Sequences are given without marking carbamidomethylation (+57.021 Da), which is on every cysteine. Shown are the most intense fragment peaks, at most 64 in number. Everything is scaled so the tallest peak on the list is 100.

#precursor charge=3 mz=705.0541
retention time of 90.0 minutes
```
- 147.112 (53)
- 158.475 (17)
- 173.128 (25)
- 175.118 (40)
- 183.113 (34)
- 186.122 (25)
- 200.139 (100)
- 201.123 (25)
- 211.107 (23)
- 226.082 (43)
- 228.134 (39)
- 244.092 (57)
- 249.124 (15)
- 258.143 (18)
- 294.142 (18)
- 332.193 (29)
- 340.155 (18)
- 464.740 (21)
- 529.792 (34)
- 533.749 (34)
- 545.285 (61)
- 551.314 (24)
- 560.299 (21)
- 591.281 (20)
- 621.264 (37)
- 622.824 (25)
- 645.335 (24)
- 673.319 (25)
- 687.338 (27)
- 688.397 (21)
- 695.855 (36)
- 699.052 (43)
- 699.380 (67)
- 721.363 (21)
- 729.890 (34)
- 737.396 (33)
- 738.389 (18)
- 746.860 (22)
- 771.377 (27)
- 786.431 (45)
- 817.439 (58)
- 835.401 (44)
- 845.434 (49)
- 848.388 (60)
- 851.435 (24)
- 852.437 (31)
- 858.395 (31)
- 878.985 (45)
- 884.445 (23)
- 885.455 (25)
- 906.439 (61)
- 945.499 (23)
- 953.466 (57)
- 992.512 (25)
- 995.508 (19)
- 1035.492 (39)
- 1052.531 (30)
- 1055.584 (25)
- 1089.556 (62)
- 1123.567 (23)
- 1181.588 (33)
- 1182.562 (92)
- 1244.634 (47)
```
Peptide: ENIGKLTIADLQEKIDNAK (secure)
Mods: none; Elemental formula: C91H157N25O32; Monoisotopic mass: 2112.1426 Da; Intensity explained: 36%; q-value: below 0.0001; From protein: UDP-N-acetylmuramate--L-alanine ligase (murC, A0ABM5LZY5); Residues: 376-394; Neutral mass: 2112.140 Da; Residues the ladder does not order: E1-N2, G4-K5, T7-I8, A9-D10, I15-D16, N17-A18
Identified fragments: 147.112: y1; 200.139: y2-H2O; 201.123: y2-NH3; 226.082: b2-H2O; 244.092: b2; 332.193: y3; 464.740: y8-NH3++; 529.792: y9++; 560.299: y5; 622.824: y11++; 688.397: y6; 699.052: parent-H2O+++; 699.380: parent-NH3+++; 729.890: y13++; 786.431: y14++; 817.439: y7; 878.985: y16++; 945.499: y8; 1244.634: y11

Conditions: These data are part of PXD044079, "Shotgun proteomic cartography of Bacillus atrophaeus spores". The sample comes from Bacillus atrophaeus ATCC 9372. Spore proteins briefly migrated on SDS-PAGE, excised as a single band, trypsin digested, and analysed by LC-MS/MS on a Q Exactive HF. The sample: strain: ATCC 9372; material: spores; extract: SDS-PAGE single band, trypsin digest. The protease here was trypsin. MS instrument: Q Exactive HF.